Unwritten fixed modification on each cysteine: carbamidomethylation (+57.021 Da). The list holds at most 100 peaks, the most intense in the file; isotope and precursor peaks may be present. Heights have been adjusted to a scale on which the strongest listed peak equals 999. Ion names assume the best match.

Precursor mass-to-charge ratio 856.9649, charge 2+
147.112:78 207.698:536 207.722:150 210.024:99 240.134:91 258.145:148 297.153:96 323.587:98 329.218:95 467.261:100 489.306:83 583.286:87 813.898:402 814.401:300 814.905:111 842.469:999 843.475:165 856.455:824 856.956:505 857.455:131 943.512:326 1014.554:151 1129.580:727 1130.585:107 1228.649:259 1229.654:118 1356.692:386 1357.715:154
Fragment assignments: 147.112 -> y1; 240.134 -> b3-18; 258.145 -> b3; 467.261 -> b6-18; 489.306 -> y4; 842.469 -> y8; 843.475 -> y8 13C; 856.956 -> parent^2; 857.455 -> parent^2 13C; 943.512 -> y9; 1014.554 -> y10; 1129.580 -> y11; 1130.585 -> y11 13C; 1228.649 -> y12; 1229.654 -> y12 13C
Sequences that fit:
#1 LGSVGAVDATPAANTQIK - firm
Elemental formula: C73H125N21O26
Error: +2.8 ppm
Protein match: Secreted protein (RAM_03835, A0A9R0NRF1)
Measured neutral mass: 1711.915 Da
Termini: one end was not made by the enzyme
Stretches of unproven order: L1-S3, V4-A6, P11-N14, T15-I17

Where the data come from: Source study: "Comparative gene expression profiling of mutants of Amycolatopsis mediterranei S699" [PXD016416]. The sample originates from Amycolatopsis mediterranei S699. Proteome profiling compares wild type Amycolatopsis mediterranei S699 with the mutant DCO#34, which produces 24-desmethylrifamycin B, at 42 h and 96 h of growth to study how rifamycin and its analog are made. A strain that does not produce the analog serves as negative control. Cells lysed in SDS/DTT buffer with heat-freeze cycles and bead beating, acetone/TCA precipitation, trypsin digestion (in-solution or in-gel), nanoLC C18 reversed-phase with data-dependent MS/MS on an Orbitrap. Sample details: material: cells. Peptides were produced with trypsin as the protease. Mass spectrometer: Q Exactive.